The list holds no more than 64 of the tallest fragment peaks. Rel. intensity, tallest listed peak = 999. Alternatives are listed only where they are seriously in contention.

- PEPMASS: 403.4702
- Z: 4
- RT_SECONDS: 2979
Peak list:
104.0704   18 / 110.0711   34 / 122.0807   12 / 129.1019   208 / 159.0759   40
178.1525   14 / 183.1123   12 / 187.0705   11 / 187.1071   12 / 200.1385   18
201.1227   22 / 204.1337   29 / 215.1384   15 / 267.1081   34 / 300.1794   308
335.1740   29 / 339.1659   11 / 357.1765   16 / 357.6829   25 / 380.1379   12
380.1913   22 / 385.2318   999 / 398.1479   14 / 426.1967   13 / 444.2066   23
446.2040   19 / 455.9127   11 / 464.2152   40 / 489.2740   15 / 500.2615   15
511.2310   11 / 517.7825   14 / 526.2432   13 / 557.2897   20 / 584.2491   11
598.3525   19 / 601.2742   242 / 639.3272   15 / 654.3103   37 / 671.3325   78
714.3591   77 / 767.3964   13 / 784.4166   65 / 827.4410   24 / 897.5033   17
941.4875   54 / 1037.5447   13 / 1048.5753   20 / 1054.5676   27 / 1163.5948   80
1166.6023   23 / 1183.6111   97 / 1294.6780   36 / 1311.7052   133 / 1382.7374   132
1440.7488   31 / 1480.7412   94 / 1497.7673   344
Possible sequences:
  IDAKELNILHEMKG, 99%
Chemical formula: C70H119N19O22S | Precursor mass error: +1.2 ppm | Bond coverage: 12 of 13 | Protein match: Integrin subunit alpha 4 (ITGA4, F1MEF6) | Residues: 286-299 | Species: Bos taurus | Measured neutral mass: 1609.852 Da
Interpreted peaks: y13 (1497.7673); y5 (601.2742); y11 (1311.7052); y12 (1382.7374); y10 (1183.6111); y13-NH3 (1480.7412); y6 (714.3591); b7 (784.4166); y8 (941.4875); y4 (464.2152); int(DA-CO) (159.0759); y11-NH3 (1294.6780); int(HE) (267.1081); immonium H (110.0711); y2 (204.1337); y3 (335.1740); y9 (1054.5676); y6++ (357.6829); y7 (827.4410); int(DAKE) (444.2066); int(LHE) (380.1913); a2 (201.1227); b5 (557.2897); y4-H2O (446.2040); int(AK) (200.1385); b8 (897.5033); int(ELN) (357.1765); int(HEM) (398.1479); y9-NH3 (1037.5447); b7-NH3 (767.3964); int(HEMK) (526.2432); y2-NH3 (187.1071); int(HEM-H2O) (380.1379); int(LHEM) (511.2310); y5-NH3 (584.2491); int(DA) (187.0705); int(ELN-H2O) (339.1659)

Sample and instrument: The sample derives from Bos taurus. The spectra come from peptides that were not subjected to protease digestion.